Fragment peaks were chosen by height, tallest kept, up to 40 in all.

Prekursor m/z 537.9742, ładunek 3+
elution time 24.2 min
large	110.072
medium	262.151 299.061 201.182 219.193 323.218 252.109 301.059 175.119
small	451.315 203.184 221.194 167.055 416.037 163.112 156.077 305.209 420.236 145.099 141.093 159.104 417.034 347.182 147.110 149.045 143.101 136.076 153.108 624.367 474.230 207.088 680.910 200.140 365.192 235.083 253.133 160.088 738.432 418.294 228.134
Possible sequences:
- HNLIEVK[+304.2054]PDSR 0.99
Modified residues: an iTRAQ 8-plex tag on K7
Calculated monoisotopic mass: 1610.9047 Da
Precursor mass error: -2.4 ppm
Backbone bonds with an ion: 5 of 10
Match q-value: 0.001
Annotation:
- imm(H), 110.07
- y1, 175.12
- b2-NH3, 235.08
- b2, 252.11
- y2, 262.15
- b3-H2O, 347.18
- b3, 365.19
- y4, 474.23
- y8^2, 624.37
- y9^2, 680.91

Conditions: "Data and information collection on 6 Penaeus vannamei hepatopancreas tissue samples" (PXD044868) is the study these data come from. The material is from Penaeus vannamei. Experimental condition: material: hepatopancreas; treatment: white spot syndrome virus infection; time: 12 h post infection. Protein cleavage by trypsin. Note that the instrument was Q Exactive HF.